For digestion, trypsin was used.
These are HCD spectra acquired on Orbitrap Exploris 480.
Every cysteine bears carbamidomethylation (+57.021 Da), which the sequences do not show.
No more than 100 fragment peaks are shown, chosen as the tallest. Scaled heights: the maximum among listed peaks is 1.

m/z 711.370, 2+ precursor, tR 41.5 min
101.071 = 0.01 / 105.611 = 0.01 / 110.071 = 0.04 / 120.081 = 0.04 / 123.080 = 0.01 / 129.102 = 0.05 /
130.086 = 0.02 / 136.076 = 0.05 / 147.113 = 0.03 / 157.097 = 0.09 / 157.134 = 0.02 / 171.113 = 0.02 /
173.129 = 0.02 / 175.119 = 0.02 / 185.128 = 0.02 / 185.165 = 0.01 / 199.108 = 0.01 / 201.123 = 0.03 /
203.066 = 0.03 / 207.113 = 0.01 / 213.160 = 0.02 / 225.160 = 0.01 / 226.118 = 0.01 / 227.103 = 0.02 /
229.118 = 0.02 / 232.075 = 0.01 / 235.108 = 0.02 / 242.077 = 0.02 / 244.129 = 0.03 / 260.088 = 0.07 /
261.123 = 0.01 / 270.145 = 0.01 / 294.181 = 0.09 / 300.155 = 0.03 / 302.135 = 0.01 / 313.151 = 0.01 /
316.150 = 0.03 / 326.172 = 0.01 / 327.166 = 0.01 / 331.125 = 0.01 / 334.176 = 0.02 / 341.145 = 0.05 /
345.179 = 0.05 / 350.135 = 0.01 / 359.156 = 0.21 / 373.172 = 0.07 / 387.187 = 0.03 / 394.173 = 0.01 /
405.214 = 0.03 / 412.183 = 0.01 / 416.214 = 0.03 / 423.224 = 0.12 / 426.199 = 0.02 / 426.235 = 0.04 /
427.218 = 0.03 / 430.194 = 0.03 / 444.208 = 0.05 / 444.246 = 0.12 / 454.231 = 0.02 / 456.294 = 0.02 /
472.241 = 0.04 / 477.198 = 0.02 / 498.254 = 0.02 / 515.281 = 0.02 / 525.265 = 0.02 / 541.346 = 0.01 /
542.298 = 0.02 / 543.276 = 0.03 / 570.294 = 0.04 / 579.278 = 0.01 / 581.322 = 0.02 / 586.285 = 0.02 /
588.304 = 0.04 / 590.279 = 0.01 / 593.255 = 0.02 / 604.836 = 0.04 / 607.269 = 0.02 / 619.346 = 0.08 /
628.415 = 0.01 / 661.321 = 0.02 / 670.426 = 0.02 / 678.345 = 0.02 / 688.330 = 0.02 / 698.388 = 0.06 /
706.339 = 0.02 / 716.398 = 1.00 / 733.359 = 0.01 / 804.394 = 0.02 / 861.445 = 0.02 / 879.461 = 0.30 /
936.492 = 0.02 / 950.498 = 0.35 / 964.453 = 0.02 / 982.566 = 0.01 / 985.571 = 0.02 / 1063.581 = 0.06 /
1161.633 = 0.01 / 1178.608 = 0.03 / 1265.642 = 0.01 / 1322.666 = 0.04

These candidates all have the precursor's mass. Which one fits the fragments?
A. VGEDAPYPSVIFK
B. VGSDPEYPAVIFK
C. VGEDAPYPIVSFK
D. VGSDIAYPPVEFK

D, sequence VGSDIAYPPVEFK. b and y ions matched in the spectrum: 5 for A, 9 for B, 5 for C and 17 for D.

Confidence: 99%
Fragment assignments:
y_6	716.398
y_8	950.498
y_7	879.461
b_4	359.156
y_3	423.224
a_5	444.246
b_2	157.097
y_2	294.181
y_5	619.346
internal GSD	260.088
internal GSDI	373.172
y_6-H2O	698.388
y_9	1063.581
b_4-H2O	341.145
immonium Y	136.076
a_2	129.102
b_5	472.241
immonium F	120.081
y_12	1322.666
internal PPVEF	570.294
b_6	543.276
y_10	1178.608
internal DIA	300.155
y_3-H2O	405.214
y_1	147.113
internal DI-CO	201.123
internal SD	203.066
b_3	244.129
internal SDI	316.150
internal SDIA	387.187
internal DI	229.118
b_5-H2O	454.231
b_7-H2O	688.330
internal GSD-H2O	242.077
b_6-H2O	525.265
internal IA	185.128
a_6	515.281
y_7-H2O	861.445
b_7	706.339
internal AY	235.108
a_7	678.345
internal IA-CO	157.134
y_1-NH3	130.086
internal YP	261.123
internal PVE	326.172
b_3-H2O	226.118
internal AY-CO	207.113
y_11	1265.642